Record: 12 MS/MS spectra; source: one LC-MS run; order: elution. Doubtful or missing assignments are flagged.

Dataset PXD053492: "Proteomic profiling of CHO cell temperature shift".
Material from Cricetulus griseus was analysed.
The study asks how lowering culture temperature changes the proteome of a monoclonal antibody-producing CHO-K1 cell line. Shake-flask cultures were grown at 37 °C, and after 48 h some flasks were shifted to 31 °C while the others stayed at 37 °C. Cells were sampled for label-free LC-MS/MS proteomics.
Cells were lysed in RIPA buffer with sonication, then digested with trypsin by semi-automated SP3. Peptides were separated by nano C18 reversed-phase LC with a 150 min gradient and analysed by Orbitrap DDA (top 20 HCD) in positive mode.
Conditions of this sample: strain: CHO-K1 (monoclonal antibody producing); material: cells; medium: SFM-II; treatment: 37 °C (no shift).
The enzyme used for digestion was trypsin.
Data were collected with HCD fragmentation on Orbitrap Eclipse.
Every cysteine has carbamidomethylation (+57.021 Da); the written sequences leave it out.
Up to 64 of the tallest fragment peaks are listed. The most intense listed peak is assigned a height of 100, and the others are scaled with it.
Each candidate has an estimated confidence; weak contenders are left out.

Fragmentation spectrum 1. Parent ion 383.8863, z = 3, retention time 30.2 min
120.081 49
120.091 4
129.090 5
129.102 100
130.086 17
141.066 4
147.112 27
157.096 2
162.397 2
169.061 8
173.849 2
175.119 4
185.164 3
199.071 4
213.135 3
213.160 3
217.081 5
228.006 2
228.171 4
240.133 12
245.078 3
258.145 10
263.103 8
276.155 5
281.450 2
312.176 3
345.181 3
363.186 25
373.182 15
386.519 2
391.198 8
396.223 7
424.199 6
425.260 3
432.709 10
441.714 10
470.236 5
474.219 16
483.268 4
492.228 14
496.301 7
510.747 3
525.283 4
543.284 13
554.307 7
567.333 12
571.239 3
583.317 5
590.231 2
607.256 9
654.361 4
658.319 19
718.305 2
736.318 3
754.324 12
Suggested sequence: RSEPLAALHR
Assignment confidence: strong
Competing matches: none
Measured neutral mass: 1148.637 Da
Annotation: {"175.119": "y1+", "213.135": "y3++", "312.176": "y2+", "373.182": "b3+", "425.260": "y3+", "470.236": "b4+", "496.301": "y4+", "567.333": "y5+", "583.317": "b5+", "654.361": "b6+"}

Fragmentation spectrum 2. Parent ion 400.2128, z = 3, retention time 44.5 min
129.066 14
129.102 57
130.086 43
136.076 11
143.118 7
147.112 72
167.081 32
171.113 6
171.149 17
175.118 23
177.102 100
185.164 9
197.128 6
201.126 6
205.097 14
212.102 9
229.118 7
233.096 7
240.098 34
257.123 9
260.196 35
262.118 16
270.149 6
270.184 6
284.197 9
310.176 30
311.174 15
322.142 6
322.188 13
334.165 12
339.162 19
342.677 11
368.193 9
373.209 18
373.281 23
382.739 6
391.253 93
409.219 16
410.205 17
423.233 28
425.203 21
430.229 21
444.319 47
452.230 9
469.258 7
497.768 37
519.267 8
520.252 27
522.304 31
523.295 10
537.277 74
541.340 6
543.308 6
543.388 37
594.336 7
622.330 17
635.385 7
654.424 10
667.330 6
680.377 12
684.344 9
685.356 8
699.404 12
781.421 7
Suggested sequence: GFGGVTHGLPEK
Assignment confidence: very strong
Competing matches: none
Protein: Very long-chain specific acyl-CoA dehydrogenase, mitochondrial (Acadvl, G3GYA2)
Measured neutral mass: 1197.617 Da
Annotation: {"129.102": "y1-H2O+", "130.086": "y1-NH3+", "147.112": "y1+", "177.102": "a2+", "205.097": "b2+", "262.118": "b3+", "373.209": "y3+", "409.219": "int(THGL)", "469.258": "y9++", "497.768": "y10++", "543.308": "y5+", "680.377": "y6+", "781.421": "y7+"}

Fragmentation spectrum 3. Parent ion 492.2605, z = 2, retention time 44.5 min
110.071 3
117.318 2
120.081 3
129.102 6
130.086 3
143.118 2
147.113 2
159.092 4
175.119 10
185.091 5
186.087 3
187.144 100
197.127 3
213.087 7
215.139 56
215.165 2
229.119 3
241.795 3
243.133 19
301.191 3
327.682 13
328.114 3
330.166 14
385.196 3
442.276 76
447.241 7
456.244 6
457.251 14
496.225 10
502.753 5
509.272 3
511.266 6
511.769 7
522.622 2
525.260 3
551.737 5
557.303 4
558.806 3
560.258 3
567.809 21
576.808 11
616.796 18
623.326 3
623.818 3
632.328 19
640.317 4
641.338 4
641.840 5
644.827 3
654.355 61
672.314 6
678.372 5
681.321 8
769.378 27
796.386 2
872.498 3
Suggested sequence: TLDPDPAVR
Assignment confidence: very strong
Competing matches: none
Protein: Exportin-2 (Cse1l, G3HES3)
Measured neutral mass: 982.506 Da
Annotation: {"175.119": "y1+", "185.091": "int(DP-CO)", "187.144": "a2+", "197.127": "b2-H2O+", "213.087": "int(DP)", "215.139": "b2+", "229.119": "int(LD)", "327.682": "y6++", "328.114": "int(DPD)", "330.166": "b3+", "385.196": "y7++", "442.276": "y4+", "557.303": "y5+", "654.355": "y6+", "769.378": "y7+"}

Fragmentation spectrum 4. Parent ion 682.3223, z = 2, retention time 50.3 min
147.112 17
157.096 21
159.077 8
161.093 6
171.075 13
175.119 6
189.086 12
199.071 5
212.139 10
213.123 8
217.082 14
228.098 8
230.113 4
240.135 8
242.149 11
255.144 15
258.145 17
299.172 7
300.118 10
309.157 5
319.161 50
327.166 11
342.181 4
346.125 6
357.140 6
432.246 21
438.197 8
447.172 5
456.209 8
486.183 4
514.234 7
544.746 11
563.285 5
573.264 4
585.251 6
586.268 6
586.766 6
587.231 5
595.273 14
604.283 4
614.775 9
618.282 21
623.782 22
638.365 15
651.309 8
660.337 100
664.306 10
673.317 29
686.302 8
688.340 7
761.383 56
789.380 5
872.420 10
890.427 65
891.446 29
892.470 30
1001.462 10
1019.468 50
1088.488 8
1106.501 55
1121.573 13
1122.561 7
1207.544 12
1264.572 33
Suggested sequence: VGTSEETPMIGDK
Assignment confidence: very strong
Competing matches: none
Measured neutral mass: 1362.630 Da
Annotation: {"147.112": "y1+", "157.096": "b2+", "159.077": "int(GT)", "161.093": "int(TS-CO)", "171.075": "int(TS-H2O)", "189.086": "int(TS)", "199.071": "int(SE-H2O)", "217.082": "int(SE)", "240.135": "b3-H2O+", "258.145": "b3+", "319.161": "y3+", "327.166": "b4-H2O+", "342.181": "int(PMI)", "346.125": "int(SEE)", "432.246": "y4+", "447.172": "int(TSEE)", "456.209": "b5-H2O+", "514.234": "int(PMIGD)", "544.746": "y10-H2O++", "563.285": "y5+", "585.251": "b6-H2O+", "595.273": "y11-H2O++", "604.283": "y11++", "623.782": "y12-H2O++", "660.337": "y6+", "673.317": "parent-H2O++", "686.302": "b7-H2O+", "761.383": "y7+", "872.420": "y8-H2O+", "890.427": "y8+", "1001.462": "y9-H2O+", "1019.468": "y9+", "1088.488": "y10-H2O+", "1106.501": "y10+", "1207.544": "y11+", "1264.572": "y12+"}

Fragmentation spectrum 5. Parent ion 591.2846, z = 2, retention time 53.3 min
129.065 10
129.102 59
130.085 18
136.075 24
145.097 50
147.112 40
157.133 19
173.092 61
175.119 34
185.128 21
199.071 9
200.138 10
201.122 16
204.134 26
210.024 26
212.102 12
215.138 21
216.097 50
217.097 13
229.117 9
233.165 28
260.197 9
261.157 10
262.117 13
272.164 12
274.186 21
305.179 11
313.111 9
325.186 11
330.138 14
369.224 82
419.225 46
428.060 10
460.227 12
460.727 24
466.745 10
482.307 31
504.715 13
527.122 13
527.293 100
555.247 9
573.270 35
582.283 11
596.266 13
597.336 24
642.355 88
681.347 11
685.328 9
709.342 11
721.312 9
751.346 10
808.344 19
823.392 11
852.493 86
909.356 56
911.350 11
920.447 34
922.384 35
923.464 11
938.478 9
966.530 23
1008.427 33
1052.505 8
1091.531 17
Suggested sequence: FNPNLYNDGK
Assignment confidence: strong
Competing matches: none
Measured neutral mass: 1180.555 Da
Annotation: {"129.102": "y1-H2O+", "130.085": "y1-NH3+", "136.075": "imm(Y)", "147.112": "y1+", "204.134": "y2+", "262.117": "b2+", "460.727": "y8++", "582.283": "parent-H2O++", "596.266": "y5+", "709.342": "y6+", "823.392": "y7+", "920.447": "y8+"}
Further peaks fit a co-eluting peptide: TNNPLPLEQR/2 at m/z 591.32, with y1+ 175.119, b2+ 216.097, b3+ 330.138, y5+ 642.355, y7+ 852.493, y8+ 966.530

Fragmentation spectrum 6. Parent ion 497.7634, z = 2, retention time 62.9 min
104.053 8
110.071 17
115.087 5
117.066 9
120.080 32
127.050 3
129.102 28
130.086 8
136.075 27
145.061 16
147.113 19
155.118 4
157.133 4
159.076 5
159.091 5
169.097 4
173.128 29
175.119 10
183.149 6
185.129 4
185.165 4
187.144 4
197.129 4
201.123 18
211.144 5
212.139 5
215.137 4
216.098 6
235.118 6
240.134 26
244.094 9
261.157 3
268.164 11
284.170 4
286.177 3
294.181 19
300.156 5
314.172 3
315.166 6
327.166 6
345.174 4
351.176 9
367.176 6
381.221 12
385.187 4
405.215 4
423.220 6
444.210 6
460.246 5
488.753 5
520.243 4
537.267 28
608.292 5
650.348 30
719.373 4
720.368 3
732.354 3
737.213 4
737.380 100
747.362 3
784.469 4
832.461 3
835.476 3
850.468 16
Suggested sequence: GSLSINEFK
Assignment confidence: very strong
Competing matches: none
Measured neutral mass: 993.512 Da
Annotation: {"117.066": "a2+", "120.080": "imm(F)", "127.050": "b2-H2O+", "129.102": "y1-H2O+", "130.086": "y1-NH3+", "145.061": "b2+", "147.113": "y1+", "173.128": "int(SL-CO)", "201.123": "int(SL)", "216.098": "int(NE-CO)", "240.134": "b3-H2O+", "244.094": "int(NE)", "294.181": "y2+", "315.166": "int(SIN)", "327.166": "b4-H2O+", "345.174": "b4+", "405.215": "y3-H2O+", "423.220": "y3+", "444.210": "int(SINE)", "460.246": "y8-H2O++", "488.753": "parent-H2O++", "520.243": "y4-NH3+", "537.267": "y4+", "650.348": "y5+", "719.373": "y6-H2O+", "720.368": "y6-NH3+", "737.380": "y6+", "832.461": "y7-H2O+", "850.468": "y7+"}

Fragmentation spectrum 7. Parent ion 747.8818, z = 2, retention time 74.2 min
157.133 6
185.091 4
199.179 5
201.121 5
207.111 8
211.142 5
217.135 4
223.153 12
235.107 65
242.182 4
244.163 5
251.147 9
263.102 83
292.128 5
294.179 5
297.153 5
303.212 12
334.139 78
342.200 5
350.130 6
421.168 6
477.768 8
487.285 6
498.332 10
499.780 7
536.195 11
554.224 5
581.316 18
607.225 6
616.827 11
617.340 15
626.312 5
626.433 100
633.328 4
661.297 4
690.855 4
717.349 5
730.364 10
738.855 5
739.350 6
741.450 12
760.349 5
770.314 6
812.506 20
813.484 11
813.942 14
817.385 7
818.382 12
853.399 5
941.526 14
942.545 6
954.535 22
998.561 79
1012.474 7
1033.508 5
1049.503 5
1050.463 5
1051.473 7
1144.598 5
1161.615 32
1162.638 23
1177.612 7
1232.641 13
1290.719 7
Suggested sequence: DFAYGEADPLIRK
Assignment confidence: very strong
Competing matches: none
Protein: Tubulin tyrosine ligase-like family, member 12 (Ttll12, G3HXU0)
Measured neutral mass: 1493.749 Da
Annotation: {"211.142": "int(PL)", "235.107": "a2+", "263.102": "b2+", "292.128": "int(AYG)", "303.212": "y2+", "334.139": "b3+", "421.168": "int(AYGE)", "499.780": "y9++", "554.224": "b5+", "581.316": "y10++", "616.827": "y11++", "626.433": "y5+", "741.450": "y6+", "812.506": "y7+", "941.526": "y8+", "998.561": "y9+", "1144.598": "y10-NH3+", "1161.615": "y10+", "1232.641": "y11+"}

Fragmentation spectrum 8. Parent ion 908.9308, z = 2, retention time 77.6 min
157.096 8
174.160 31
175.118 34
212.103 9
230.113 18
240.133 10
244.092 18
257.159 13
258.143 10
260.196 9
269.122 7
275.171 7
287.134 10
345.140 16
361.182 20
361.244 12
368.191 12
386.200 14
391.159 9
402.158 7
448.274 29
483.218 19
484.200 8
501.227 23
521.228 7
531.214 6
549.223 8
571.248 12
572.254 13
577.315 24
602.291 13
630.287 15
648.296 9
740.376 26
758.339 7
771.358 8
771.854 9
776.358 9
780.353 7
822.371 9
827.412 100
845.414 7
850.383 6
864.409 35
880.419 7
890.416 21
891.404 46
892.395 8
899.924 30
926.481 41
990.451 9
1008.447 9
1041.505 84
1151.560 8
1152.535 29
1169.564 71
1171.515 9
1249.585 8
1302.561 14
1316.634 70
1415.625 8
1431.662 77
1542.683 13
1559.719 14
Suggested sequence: VGTQDFQDVSYESTLK
Assignment confidence: very strong
Competing matches: none
Measured neutral mass: 1815.847 Da
Annotation: {"157.096": "b2+", "212.103": "int(TQ-H2O)", "230.113": "int(TQ)", "240.133": "b3-H2O+", "244.092": "int(QD)", "258.143": "b3+", "260.196": "y2+", "269.122": "int(GTQ-H2O)", "287.134": "int(GTQ)", "345.140": "int(TQD)", "361.244": "y3+", "368.191": "b4-H2O+", "386.200": "b4+", "391.159": "int(QDF)", "402.158": "int(GTQD)", "448.274": "y4+", "483.218": "b5-H2O+", "484.200": "b5-NH3+", "501.227": "b5+", "577.315": "y5+", "630.287": "b6-H2O+", "648.296": "b6+", "740.376": "y6+", "758.339": "b7-H2O+", "771.358": "y13-H2O++", "771.854": "y13-NH3++", "776.358": "b7+", "780.353": "y13++", "822.371": "y14-NH3++", "827.412": "y7+", "850.383": "y15-H2O++", "899.924": "parent-H2O++", "926.481": "y8+", "990.451": "b9+", "1041.505": "y9+", "1151.560": "y10-H2O+", "1152.535": "y10-NH3+", "1169.564": "y10+", "1316.634": "y11+", "1431.662": "y12+", "1542.683": "y13-NH3+", "1559.719": "y13+"}

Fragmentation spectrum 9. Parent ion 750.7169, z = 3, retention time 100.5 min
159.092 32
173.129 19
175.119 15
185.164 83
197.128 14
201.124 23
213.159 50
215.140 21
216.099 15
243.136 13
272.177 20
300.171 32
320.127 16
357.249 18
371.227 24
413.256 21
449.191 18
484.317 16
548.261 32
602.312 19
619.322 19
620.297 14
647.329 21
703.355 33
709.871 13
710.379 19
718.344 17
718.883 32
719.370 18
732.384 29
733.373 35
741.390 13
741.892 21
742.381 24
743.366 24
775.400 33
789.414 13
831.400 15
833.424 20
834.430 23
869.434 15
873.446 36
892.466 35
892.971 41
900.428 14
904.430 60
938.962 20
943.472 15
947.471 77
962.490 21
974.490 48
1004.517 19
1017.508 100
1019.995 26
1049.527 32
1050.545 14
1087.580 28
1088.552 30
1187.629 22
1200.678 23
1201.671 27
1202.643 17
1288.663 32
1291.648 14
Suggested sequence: KNMIACIQELSQSQVELMK
Assignment confidence: weak
Competing matches: none
Measured neutral mass: 2249.129 Da
Annotation: {"602.312": "y5-NH3+", "718.344": "b6+", "743.366": "b13-H2O++", "834.430": "y7+", "873.446": "y15-H2O++", "938.962": "y16++", "962.490": "y8+", "1004.517": "y17++", "1049.527": "y9+", "1288.663": "b11+", "1291.648": "y11+"}

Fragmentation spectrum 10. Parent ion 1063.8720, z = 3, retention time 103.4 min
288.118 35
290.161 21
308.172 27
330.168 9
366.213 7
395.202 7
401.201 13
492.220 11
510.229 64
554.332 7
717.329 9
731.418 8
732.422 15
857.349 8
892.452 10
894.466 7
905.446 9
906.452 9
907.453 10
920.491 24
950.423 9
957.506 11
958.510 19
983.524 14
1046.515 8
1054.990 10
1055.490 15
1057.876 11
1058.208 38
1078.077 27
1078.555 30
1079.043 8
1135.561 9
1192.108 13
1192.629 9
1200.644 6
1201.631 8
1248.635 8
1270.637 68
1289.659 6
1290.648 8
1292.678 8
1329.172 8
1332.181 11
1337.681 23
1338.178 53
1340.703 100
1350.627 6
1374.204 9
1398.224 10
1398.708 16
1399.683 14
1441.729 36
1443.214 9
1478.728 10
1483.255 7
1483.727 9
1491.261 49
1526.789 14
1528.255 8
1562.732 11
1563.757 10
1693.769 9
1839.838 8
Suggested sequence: HAVSDPSILDSLDLNENEREVLINNINR
Assignment confidence: strong
Competing matches: none
Protein: Eukaryotic translation initiation factor 2 subunit 1 (Eif2s1, G3H1M4)
Measured neutral mass: 3188.594 Da
Annotation: {"290.161": "b3-H2O+", "308.172": "b3+", "395.202": "b4+", "492.220": "b5-H2O+", "510.229": "b5+", "920.491": "b9+", "1057.876": "parent-H2O+++", "1058.208": "parent-NH3+++", "1078.077": "y18++", "1135.561": "y19++", "1192.108": "y20++", "1248.635": "y21++", "1329.172": "b24-NH3++", "1332.181": "y23-NH3++", "1337.681": "b24++", "1338.178": "b24++ 13C", "1340.703": "y23++", "1350.627": "b13+", "1398.224": "y24++", "1441.729": "y25++", "1491.261": "y26++", "1526.789": "y27++"}

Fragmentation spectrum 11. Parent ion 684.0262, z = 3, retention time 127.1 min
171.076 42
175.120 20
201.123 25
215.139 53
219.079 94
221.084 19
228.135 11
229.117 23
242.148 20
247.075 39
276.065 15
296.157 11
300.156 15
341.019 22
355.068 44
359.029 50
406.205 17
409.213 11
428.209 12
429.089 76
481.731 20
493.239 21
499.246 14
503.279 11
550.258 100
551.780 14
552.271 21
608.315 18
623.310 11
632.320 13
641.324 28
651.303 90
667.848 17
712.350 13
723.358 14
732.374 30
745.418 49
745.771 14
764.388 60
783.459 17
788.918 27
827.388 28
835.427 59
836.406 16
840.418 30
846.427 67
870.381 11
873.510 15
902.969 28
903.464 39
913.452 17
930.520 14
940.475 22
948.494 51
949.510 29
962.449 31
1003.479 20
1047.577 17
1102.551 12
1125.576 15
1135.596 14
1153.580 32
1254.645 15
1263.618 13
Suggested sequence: ADLQAAAAQYVLALTGSSSGR
Assignment confidence: strong
Competing matches: none
Measured neutral mass: 2049.057 Da
Annotation: {"175.120": "y1+", "300.156": "b3+", "406.205": "y4+", "409.213": "y9-H2O++", "428.209": "b4+", "493.239": "y5+", "499.246": "b5+", "550.258": "y6+", "552.271": "b6-H2O+", "623.310": "b7-H2O+", "641.324": "b7+", "651.303": "y7+", "712.350": "b8+", "732.374": "y15-NH3++", "764.388": "y8+", "835.427": "y9+", "840.418": "b9+", "948.494": "y10+", "1003.479": "b10+", "1047.577": "y11+", "1102.551": "b11+"}

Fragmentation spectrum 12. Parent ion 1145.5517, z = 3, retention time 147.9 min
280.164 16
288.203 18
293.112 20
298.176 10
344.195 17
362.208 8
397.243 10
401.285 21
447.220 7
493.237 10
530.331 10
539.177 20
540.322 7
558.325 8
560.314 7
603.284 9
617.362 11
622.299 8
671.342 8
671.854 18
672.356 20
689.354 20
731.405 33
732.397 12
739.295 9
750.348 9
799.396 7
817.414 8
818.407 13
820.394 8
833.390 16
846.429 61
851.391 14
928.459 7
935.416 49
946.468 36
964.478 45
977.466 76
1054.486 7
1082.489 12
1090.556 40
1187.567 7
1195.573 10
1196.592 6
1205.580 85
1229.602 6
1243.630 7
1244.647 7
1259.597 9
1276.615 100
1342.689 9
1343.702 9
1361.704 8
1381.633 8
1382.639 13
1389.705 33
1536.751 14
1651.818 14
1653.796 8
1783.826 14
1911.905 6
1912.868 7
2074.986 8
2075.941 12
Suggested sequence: FTLMEQTLPVTVYEMDFLADLMDNSELIR
Assignment confidence: very strong
Competing matches: none
Protein: 116 kDa U5 small nuclear ribonucleoprotein component (Eftud2, G3HLL4)
Measured neutral mass: 3433.633 Da
Annotation: {"280.164": "int(PVT-H2O)", "288.203": "y2+", "293.112": "int(YE)", "298.176": "int(PVT)", "344.195": "b3-H2O+", "362.208": "b3+", "397.243": "int(PVTV)", "401.285": "y3+", "447.220": "int(DFLA)", "530.331": "y4+", "539.177": "int(YEMD)", "617.362": "y5+", "622.299": "b5+", "689.354": "int(PVTVYE)", "731.405": "y6+", "750.348": "b6+", "833.390": "b7-H2O+", "846.429": "y7+", "851.391": "b7+", "946.468": "b8-H2O+", "964.478": "b8+", "977.466": "y8+", "1090.556": "y9+", "1187.567": "y20++", "1205.580": "y10+", "1243.630": "b11-H2O+", "1259.597": "y11-NH3+", "1276.615": "y11+", "1342.689": "b12-H2O+", "1343.702": "b12-NH3+", "1389.705": "y12+", "1536.751": "y13+", "1651.818": "y14+", "1911.905": "y16+"}